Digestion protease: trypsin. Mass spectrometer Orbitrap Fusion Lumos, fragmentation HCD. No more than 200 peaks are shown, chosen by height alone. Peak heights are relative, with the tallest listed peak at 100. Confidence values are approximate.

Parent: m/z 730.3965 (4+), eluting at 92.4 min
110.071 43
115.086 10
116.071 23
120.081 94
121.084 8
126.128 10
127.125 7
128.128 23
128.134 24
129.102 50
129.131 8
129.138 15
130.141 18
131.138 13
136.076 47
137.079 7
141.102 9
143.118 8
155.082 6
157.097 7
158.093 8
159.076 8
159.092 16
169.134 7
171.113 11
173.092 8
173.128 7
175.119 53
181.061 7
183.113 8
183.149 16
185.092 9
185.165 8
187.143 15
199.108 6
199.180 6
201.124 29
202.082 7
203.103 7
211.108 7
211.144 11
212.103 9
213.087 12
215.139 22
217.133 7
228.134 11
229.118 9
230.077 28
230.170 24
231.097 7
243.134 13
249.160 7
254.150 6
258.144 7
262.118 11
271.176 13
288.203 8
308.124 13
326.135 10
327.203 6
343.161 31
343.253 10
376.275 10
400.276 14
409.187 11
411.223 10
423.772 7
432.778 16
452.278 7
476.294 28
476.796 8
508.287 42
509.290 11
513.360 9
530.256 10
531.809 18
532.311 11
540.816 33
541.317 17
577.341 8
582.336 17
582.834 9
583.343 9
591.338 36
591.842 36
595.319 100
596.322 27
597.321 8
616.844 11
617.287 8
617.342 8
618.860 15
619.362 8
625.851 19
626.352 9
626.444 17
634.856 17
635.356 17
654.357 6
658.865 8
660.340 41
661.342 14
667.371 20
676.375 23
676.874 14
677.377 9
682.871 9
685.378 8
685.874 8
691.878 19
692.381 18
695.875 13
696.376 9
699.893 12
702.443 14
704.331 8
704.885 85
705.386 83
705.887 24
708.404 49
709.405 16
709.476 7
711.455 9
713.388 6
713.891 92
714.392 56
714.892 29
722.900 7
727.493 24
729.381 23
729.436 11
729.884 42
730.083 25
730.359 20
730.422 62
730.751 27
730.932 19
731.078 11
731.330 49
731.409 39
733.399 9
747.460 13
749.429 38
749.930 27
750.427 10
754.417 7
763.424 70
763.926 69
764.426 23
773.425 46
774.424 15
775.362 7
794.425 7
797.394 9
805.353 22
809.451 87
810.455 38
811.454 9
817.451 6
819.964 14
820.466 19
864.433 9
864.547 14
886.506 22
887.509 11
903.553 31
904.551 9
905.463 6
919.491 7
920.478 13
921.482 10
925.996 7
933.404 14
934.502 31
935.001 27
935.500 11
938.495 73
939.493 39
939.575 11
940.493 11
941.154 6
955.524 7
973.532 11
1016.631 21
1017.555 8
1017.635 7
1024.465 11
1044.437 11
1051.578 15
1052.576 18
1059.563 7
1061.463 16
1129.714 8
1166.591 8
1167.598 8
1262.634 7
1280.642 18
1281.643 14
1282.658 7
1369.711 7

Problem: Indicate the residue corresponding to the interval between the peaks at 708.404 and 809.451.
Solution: Spacing 101.047 -> threonine (T), residue mass 101.048.

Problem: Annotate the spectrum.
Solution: y1 +R (175.119); y2 +I (288.203); y4 +GY (508.287); y5 +S (595.319); y6 +I (708.404); y7 +T (809.451); y8 +E (938.495); y9 +L (1051.578); y11 +ND (1280.642); b2 +(tmt)-AV (400.276); b3 +I (513.360); b4 +L (626.444); b5 +T (727.493); b6 +H (864.547); b6^2 (432.778); b7^2 +S (476.294); b8^2 +E (540.816); b9^2 +T (591.338); b10^2 +S (634.856); b11^2 +T (685.378); b12^2 +G (713.891); b13^2 +V (763.424); b14^2 +I (819.964); b16^2 +ND (934.502); y1-NH3 (158.093); y2-NH3 (271.176); y8-H2O (920.478); y11-H2O (1262.634); b5-H2O (709.476); b6-H2O^2 (423.772); b8-H2O^2 (531.809); b9-H2O^2 (582.336); b10-H2O^2 (625.851); b11-H2O^2 (676.375); b12-H2O^2 (704.885); b13-H2O^2 (754.417); b16-NH3^2 (925.996); p^3 (973.532); int(GV-CO) (129.102); int(GV) (157.097); int(TG) (159.076); int(IS-CO) (173.128); int(IS-H2O) (183.113); int(LT-CO) (187.143); int(IS) (201.124); int(ND-CO) (202.082); int(ET-CO) (203.103); int(ET-H2O) (213.087); int(LT) (215.139); int(IN) (228.134); int(DL) (229.118); int(ND) (230.077); int(ET) (231.097); int(LE) (243.134); int(TGV) (258.144); int(SGY) (308.124); int(VIN) (327.203); int(IND) (343.161); imm. H (110.071); imm. Y (136.076); tag ion (230.170); reporter ion (126.128); reporter ion (127.125); reporter ion (128.128); reporter ion (128.134); reporter ion (129.131); reporter ion (129.138); reporter ion (130.141); reporter ion (131.138); imm. Y iso1 (137.079); b7^2 iso1 (476.796); y4 iso1 (509.290); b8-H2O^2 iso1 (532.311); b8^2 iso1 (541.317); b9-H2O^2 iso1 (582.834); b9-H2O^2 iso2 (583.343); b9^2 iso1 (591.842); y5 iso1 (596.322); y5 iso2 (597.321); b10-H2O^2 iso1 (626.352); b10^2 iso1 (635.356); b11-H2O^2 iso1 (676.874); b11-H2O^2 iso2 (677.377); b11^2 iso1 (685.874); b12-H2O^2 iso1 (705.386); b12-H2O^2 iso2 (705.887); y6 iso1 (709.405); b12^2 iso1 (714.392); b12^2 iso2 (714.892); b13^2 iso1 (763.926); b13^2 iso2 (764.426); y7 iso1 (810.455); y7 iso2 (811.454); b14^2 iso1 (820.466); y8-H2O iso1 (921.482); b16^2 iso1 (935.001); b16^2 iso2 (935.500); y8 iso1 (939.493); y8 iso2 (940.493); y9 iso1 (1052.576); y11 iso1 (1281.643); y11 iso2 (1282.658)

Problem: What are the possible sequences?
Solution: (tmt)-AVILTHSETSTGVINDLETISGYIR - firm, 99%

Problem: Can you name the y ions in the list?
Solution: y1, y2, y4, y5, y6, y7, y8, y9 and y11.